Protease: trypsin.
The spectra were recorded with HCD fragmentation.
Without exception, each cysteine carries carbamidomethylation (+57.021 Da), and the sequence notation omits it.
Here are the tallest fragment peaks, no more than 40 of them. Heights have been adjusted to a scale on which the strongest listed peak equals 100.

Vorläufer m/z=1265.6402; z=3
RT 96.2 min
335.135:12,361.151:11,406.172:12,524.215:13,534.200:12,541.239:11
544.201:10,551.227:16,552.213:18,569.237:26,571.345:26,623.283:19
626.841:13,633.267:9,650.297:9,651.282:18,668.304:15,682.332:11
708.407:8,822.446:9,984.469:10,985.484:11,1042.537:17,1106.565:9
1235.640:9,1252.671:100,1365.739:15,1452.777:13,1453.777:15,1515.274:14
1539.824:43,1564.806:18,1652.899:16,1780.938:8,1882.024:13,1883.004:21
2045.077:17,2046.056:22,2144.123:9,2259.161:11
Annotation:
335.135,internal GNY
406.172,b4
541.239,a5
551.227,b5-H2O
552.213,b5-NH3
569.237,b5
571.345,y5
626.841,y11 2+
650.297,b6-H2O
651.282,b6-NH3
668.304,b6
682.332,internal PLGYNH
708.407,y6
822.446,y7
1042.537,y9
1235.640,y11-NH3
1252.671,y11
1365.739,y12
1452.777,y13
1453.777,y13 13C
1539.824,y14
1652.899,y15
1780.938,y16
1882.024,y17
2045.077,y18
2144.123,y19
2259.161,y20
Ranked matches:
1) SFGNYVVDADGNALLDVYTQISSLPLGYNHPDLVK | firm, 99%
Modified residues: none | Theoretical neutral mass: 3793.8839 Da | Precursor mass error: +3.9 ppm | Matched intensity: 73% | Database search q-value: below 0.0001 | Residues whose order the peaks leave open: S1-N4, V7-L15, P25-L26, G27-Y28, P31-K35